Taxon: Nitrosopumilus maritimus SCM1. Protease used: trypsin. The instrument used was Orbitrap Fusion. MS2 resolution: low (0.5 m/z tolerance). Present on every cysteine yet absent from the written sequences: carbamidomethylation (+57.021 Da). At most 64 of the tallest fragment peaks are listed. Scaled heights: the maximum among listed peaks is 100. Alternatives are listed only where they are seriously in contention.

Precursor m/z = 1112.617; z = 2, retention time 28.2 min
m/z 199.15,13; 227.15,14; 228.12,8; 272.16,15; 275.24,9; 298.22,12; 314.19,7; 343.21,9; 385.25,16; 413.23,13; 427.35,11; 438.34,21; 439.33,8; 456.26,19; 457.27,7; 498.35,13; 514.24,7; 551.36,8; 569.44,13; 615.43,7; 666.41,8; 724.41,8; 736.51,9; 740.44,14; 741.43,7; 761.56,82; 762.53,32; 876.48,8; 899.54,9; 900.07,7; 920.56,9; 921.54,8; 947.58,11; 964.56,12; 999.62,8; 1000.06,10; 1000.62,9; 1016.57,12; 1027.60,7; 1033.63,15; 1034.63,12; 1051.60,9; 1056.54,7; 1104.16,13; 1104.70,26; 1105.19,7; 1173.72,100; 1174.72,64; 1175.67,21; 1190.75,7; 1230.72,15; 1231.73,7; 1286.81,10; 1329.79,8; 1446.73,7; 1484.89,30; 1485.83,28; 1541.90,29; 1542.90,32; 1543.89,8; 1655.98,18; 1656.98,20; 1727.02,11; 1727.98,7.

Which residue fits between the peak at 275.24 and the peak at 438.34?
Taking the difference yields 163.10, in agreement with tyrosine (Y), residue mass 163.06.

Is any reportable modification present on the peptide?
The answer is no.

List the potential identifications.
IIAEAANGPTLPEADPIIYKK (0.99)

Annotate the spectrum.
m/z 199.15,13 a2+; 227.15,14 b2+; 228.12,8 ?; 272.16,15 ?; 275.24,9 y2+; 298.22,12 b3+; 314.19,7 ?; 343.21,9 ?; 385.25,16 ?; 413.23,13 ?; 427.35,11 b4+; 438.34,21 y3+; 439.33,8 y3+ isotope; 456.26,19 ?; 457.27,7 ?; 498.35,13 b5+; 514.24,7 ?; 551.36,8 b6-H2O+ or y4+; 569.44,13 b6+; 615.43,7 ?; 666.41,8 b7-NH3+; 724.41,8 ?; 736.51,9 ?; 740.44,14 b8+; 741.43,7 b8+ isotope; 761.56,82 y6+; 762.53,32 y6+ isotope; 876.48,8 y7+; 899.54,9 y17++; 900.07,7 ?; 920.56,9 b10-H2O+; 921.54,8 ?; 947.58,11 y8+; 964.56,12 ?; 999.62,8 y19++; 1000.06,10 ?; 1000.62,9 ?; 1016.57,12 ?; 1027.60,7 ?; 1033.63,15 b11-H2O+; 1034.63,12 ?; 1051.60,9 b11+; 1056.54,7 ?; 1104.16,13 ?; 1104.70,26 ?; 1105.19,7 ?; 1173.72,100 y10+; 1174.72,64 y10+ isotope; 1175.67,21 ?; 1190.75,7 ?; 1230.72,15 ?; 1231.73,7 ?; 1286.81,10 y11+; 1329.79,8 ?; 1446.73,7 b15-NH3+; 1484.89,30 y13+; 1485.83,28 y13+ isotope; 1541.90,29 y14+; 1542.90,32 b16-H2O+; 1543.89,8 b16-H2O+ isotope; 1655.98,18 y15+; 1656.98,20 b17-NH3+; 1727.02,11 y16+; 1727.98,7 y16+ isotope.